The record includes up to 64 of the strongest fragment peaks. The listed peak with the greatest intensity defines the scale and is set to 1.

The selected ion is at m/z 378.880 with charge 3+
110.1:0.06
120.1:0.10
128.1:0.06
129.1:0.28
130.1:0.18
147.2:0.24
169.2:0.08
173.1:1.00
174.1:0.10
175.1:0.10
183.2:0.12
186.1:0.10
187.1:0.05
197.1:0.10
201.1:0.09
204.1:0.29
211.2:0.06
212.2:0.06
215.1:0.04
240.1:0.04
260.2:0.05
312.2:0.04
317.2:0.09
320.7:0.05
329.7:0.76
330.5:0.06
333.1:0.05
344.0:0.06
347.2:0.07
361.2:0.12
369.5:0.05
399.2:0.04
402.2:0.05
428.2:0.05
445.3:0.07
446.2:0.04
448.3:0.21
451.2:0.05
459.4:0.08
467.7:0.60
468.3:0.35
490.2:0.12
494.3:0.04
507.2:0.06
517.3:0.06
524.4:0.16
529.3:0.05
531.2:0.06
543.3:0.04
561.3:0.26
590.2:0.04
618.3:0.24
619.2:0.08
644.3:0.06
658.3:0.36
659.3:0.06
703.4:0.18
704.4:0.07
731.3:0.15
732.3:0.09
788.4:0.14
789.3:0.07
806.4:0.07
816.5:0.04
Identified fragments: imm F 120.1; y1-18 129.1; y1 147.2; a2 173.1; b2-18 183.2; y2-18 186.1; b2 201.1; y2 204.1; b3-18 240.1; y3 317.2; y6(2+) 361.2; y4-17 428.2; y4 445.3; y8(2+) 467.7; y9(2+) 524.4; b5 561.3
Best hit: SLGRFEQLGK [0.99]
Bonds covered: 8 of 9 | From protein: Fibronectin type III and SPRY domain-containing protein 1 (Fsd1, Q7TPM6) | Neutral mass: 1133.618 Da

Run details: The sample originates from Mus musculus. Cleaved with trypsin. Fragment spectra were generated by HCD and measured on Orbitrap Fusion Lumos. Low-resolution MS/MS; allow 0.5 m/z on fragment masses.